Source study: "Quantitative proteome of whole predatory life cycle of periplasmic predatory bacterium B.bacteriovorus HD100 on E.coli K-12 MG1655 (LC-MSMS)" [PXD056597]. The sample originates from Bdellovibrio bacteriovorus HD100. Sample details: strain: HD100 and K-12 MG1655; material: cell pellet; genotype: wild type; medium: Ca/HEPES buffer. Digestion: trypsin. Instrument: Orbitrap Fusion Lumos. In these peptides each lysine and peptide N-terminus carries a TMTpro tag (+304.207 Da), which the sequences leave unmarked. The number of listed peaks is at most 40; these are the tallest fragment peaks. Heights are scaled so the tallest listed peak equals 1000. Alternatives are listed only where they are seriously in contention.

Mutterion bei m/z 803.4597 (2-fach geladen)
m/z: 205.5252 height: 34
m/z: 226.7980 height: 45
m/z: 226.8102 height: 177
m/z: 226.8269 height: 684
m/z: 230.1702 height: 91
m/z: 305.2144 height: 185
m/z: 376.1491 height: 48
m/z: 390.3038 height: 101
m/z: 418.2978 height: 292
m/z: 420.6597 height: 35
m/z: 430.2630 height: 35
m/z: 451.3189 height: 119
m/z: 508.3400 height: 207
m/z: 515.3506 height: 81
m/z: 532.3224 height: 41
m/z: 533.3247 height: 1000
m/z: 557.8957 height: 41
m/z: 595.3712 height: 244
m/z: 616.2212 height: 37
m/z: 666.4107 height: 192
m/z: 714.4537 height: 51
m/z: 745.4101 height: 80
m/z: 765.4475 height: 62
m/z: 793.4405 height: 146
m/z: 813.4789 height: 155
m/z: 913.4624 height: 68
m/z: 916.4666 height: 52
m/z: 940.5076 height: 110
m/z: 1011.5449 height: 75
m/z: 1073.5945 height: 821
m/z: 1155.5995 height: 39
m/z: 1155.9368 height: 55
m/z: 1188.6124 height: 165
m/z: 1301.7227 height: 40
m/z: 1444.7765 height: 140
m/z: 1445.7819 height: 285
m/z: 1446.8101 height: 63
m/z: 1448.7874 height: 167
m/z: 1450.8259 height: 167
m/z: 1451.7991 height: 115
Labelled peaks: 305.2144: cleaved tag; 376.1491: int(DPY); 390.3038: a1; 418.2978: b1; 451.3189: y1; 508.3400: y2; 533.3247: b2; 595.3712: y3; 666.4107: y4; 765.4475: a4; 793.4405: b4; 813.4789: y5; 940.5076: b5; 1011.5449: b6; 1073.5945: y7; 1155.5995: b8; 1188.6124: y8
Rank 1: LDPYFASGK
How sure: 99%
Modified residues: only the fixed ones
Precursor mass error: -0.7 ppm
Explained intensity: 61%
Backbone bonds with an ion: 7 of 8
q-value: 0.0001
Source protein: Putative amino acid ABC transporter (Bd1349, Q6MNB1)
Position in protein: 143-151
Species: Bdellovibrio bacteriovorus
Observed mass: 1604.905 Da